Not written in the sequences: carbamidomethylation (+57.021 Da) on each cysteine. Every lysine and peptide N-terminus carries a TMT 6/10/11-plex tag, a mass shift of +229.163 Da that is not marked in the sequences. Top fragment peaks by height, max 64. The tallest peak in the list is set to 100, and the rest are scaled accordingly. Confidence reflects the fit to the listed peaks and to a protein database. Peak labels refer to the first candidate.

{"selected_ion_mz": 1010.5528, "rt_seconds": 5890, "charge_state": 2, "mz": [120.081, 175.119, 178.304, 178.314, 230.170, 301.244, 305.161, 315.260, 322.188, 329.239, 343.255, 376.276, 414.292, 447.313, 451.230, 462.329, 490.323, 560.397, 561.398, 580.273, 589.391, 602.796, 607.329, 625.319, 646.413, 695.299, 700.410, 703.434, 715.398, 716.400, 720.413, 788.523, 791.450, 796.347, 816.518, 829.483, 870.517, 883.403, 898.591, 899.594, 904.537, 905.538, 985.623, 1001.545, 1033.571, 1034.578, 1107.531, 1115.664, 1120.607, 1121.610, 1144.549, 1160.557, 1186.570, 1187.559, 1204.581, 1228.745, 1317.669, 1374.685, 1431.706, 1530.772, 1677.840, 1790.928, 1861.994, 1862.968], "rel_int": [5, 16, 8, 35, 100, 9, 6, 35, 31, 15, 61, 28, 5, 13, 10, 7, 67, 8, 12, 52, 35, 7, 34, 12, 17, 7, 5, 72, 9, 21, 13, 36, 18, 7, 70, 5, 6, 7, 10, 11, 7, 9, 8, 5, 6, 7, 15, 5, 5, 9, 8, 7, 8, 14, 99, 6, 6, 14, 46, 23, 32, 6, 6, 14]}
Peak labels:
175.12	y1
322.19	y2
451.23	y3
580.27	y4
695.30	y5
796.35	y6
1107.53	y9
1204.58	y10
602.80	y10++
1317.67	y11
1374.69	y12
1431.71	y13
1530.77	y14
1677.84	y15
343.26	b1
490.32	b2
589.39	b3
646.41	b4
703.43	b5
816.52	b6
305.16	y2-NH3
1186.57	y10-H2O
1187.56	y10-NH3
315.26	a1
462.33	a2
561.40	a3
788.52	a6
1001.55	p-H2O++
625.32	int(PPTLTD)
120.08	imm F
230.17	intact tag
First choice: IFVGGLPPTLTDEEFR
How sure: 99%
Modifications: only the fixed ones
Elemental formula: C91[13C]4H147N20[15N]O27
Theoretical neutral mass: 2019.0880 Da
Precursor error: +1.5 ppm
Matched intensity: 72%
Bond coverage: 13 of 15
Precursor neutral mass: 2019.091 Da
Probably mixed in: VYDIAIESPLQLAK (2+, m/z 1009.60): y1 376.28, y2 447.31, y3 560.40, b3 607.33, b4 720.41, b5 791.45, y6 898.59, b6 904.54, y7 985.62, b7 1033.57, b8 1120.61

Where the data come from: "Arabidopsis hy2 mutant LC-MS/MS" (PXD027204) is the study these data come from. The origin of the sample is Arabidopsis thaliana. Recorded for this sample: strain: Col-4; material: seedlings; genotype: wild type; medium: half-strength Murashige and Skoog, 1% sucrose, agar; fraction: 5. The peptides come from proteins digested with trypsin. The spectra come from Orbitrap Fusion Lumos, and fragmentation was by HCD.